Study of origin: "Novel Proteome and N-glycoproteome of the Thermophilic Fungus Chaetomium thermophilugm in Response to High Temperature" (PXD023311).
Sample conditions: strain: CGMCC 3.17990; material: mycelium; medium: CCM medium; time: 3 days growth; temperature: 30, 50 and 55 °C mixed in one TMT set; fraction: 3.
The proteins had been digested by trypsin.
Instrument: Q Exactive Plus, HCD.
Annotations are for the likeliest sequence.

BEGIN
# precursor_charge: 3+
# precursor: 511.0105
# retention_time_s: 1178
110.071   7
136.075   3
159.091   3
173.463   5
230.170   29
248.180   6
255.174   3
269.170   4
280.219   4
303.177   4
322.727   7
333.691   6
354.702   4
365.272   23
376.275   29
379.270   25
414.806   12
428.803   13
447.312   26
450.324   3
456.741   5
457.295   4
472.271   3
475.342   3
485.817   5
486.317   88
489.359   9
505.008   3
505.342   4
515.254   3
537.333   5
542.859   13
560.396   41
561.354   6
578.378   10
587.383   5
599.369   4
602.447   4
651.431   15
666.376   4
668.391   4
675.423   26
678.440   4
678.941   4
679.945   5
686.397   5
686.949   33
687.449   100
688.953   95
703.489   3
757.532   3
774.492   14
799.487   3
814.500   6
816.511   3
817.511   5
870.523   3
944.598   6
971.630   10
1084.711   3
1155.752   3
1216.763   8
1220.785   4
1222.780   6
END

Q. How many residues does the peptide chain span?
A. 8 residues.

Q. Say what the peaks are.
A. 376.28 y1 +K[TMT6plex]; 447.31 y2 +A; 560.40 y3 +L; 675.42 y4 +D; 774.49 y5 +V; 944.60 y7 +GL; 322.73 b2++ +[TMT6plex]-K[TMT6plex]G; 757.53 b3 +L; 379.27 b3++; 428.80 b4++ +V; 971.63 b5 +D; 486.32 b5++; 1084.71 b6 +L; 542.86 b6++; 1155.75 b7 +A; 578.38 b7++; 505.01 prec-H2O+++; 230.17 cleaved tag; 505.34 prec-H2O+++ isotope

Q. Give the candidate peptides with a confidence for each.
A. [TMT6plex]-K[TMT6plex]GLVDLAK[TMT6plex] - 99%

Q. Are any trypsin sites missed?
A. 1 altogether: after K1.

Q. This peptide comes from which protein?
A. BZIP domain-containing protein (CTHT_0012120, G0S127, Chaetomium thermophilum), residues 294 to 301.

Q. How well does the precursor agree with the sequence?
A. Compared with the calculated m/z (511.0111), the error amounts to -1.1 ppm.